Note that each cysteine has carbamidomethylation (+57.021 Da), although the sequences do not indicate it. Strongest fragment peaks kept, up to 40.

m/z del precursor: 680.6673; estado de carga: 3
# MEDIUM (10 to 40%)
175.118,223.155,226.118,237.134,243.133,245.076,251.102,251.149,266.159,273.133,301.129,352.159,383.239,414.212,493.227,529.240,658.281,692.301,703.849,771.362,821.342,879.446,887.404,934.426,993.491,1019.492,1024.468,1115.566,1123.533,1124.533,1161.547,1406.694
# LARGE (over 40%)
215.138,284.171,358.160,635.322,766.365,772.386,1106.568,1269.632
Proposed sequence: IEDYIHYLNLMHDVHK
Chance of being right: 0.99
Formula: C93H138N24O26S
Matched intensity: 70%
Backbone bonds with an ion: 11 of 15
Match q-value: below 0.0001
From protein: Heme oxygenase (Fjoh_3937, A5FCX1)
Position in protein: 44-59
Matched peaks:
215.138	a2
223.155	int IH-CO
237.134	int VH
243.133	b2
245.076	int ED
251.149	int IH
266.159	y2-H2O
273.133	int HY-CO
284.171	y2
301.129	int HY
352.159	int HDV
358.160	b3
383.239	y3
414.212	int YIH
529.240	int DYIH
635.322	y5
703.849	y11^2
766.365	y6
771.362	b6
879.446	y7
934.426	b7
993.491	y8
1106.568	y9
1161.547	b9
1269.632	y10
1406.694	y11

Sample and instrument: Sample organism: Flavobacterium johnsoniae UW101. Proteins were subjected to digestion with trypsin. MS used: Orbitrap Fusion Lumos.